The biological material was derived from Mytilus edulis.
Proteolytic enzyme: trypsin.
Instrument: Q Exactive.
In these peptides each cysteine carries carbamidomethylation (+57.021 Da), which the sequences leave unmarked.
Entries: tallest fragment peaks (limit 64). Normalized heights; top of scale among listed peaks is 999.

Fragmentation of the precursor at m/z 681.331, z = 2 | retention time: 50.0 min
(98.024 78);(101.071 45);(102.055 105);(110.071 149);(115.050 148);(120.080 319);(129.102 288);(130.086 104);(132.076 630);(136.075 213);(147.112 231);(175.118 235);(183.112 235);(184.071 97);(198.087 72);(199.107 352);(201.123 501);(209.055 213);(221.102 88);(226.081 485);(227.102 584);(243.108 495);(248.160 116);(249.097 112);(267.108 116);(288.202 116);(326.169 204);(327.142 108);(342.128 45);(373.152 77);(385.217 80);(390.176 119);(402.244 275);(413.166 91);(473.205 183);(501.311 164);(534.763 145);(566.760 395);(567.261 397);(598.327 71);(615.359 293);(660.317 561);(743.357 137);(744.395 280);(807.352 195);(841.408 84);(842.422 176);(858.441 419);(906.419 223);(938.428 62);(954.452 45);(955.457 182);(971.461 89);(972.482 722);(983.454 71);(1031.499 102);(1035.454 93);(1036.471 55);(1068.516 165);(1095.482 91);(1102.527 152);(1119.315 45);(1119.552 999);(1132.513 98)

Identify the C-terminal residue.
It is arginine (R).

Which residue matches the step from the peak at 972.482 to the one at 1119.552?
The gap equals 147.070 and corresponds to phenylalanine (F), which has a residue mass of 147.068.

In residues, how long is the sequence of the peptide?
Length: 11 residues.

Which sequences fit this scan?
NQFNNENVNLR
P(correct): 99%

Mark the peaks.
175.118 [y1+], 288.202 [y2+], 402.244 [y3+], 501.311 [y4+], 615.359 [y5+], 744.395 [y6+], 858.441 [y7+], 972.482 [y8+], 1119.552 [y9+], 243.108 [b2+], 390.176 [b3+], 385.217 [y3-NH3+], 598.327 [y5-NH3+], 841.408 [y7-NH3+], 955.457 [y8-NH3+], 1102.527 [y9-NH3+], 226.081 [b2-NH3+], 373.152 [b3-NH3+], 101.071 [immonium Q], 102.055 [immonium E], 120.080 [immonium F]

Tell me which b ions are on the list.
b2 and b3.